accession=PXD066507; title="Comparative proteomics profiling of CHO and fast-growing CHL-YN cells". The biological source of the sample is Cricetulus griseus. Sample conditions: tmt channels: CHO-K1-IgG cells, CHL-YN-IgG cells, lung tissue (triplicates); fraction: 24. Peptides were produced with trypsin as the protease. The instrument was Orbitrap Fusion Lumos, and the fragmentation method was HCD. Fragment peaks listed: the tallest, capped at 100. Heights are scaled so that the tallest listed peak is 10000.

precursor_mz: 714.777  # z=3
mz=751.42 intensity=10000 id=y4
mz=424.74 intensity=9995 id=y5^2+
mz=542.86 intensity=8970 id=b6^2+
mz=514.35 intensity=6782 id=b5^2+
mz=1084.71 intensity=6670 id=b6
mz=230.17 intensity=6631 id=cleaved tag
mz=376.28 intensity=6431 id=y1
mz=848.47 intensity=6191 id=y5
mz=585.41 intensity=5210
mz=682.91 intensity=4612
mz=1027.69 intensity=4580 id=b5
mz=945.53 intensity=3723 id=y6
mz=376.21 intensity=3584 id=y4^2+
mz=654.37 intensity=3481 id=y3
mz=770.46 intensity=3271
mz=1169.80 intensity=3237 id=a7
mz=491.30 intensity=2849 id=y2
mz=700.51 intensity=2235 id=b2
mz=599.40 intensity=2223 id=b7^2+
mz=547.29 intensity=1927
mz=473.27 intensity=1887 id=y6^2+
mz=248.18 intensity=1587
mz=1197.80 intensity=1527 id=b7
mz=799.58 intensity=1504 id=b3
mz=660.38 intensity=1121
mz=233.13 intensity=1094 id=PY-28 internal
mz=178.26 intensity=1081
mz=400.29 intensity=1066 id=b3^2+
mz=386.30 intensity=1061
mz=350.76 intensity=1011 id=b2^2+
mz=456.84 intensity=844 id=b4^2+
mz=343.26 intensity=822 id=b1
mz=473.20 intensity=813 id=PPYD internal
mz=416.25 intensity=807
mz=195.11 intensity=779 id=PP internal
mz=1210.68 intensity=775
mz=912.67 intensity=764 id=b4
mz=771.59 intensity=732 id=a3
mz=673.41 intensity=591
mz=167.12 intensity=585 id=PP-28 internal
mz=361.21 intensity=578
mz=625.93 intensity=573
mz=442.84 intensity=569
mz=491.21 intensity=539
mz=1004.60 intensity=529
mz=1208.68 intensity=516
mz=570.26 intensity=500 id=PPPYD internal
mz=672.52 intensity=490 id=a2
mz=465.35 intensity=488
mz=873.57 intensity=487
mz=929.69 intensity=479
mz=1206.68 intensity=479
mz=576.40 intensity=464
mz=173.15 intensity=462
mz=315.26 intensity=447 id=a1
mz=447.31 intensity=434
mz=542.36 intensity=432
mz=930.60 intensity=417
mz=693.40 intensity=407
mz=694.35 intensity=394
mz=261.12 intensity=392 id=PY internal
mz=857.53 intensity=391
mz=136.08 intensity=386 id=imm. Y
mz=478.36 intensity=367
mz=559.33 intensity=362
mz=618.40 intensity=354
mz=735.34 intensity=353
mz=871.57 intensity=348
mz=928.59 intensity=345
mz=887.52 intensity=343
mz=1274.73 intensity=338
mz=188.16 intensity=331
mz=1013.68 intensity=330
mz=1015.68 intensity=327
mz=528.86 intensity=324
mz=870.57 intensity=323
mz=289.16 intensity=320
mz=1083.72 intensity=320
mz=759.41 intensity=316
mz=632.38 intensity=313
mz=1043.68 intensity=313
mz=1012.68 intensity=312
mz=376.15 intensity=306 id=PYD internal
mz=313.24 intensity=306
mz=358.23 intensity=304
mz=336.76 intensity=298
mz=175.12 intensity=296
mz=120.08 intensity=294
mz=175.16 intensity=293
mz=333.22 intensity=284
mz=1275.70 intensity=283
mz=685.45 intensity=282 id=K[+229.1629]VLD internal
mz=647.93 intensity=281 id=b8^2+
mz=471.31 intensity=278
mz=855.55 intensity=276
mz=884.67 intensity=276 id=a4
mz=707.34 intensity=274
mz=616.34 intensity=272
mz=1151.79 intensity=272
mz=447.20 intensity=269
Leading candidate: [+229.1629]-LK[+229.1629]VLDGIPPPYDK[+229.1629] - 99%
PTMs: a TMT 6/10/11-plex tag on the N-terminus, a TMT 6/10/11-plex tag on K2 and a TMT 6/10/11-plex tag on K13
Elemental formula: C93[13C]12H171N18[15N]3O25
Cleavages seen: 12 of 12
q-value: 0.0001
Measured neutral mass: 2141.309 Da
Order not fixed by the main ion series: none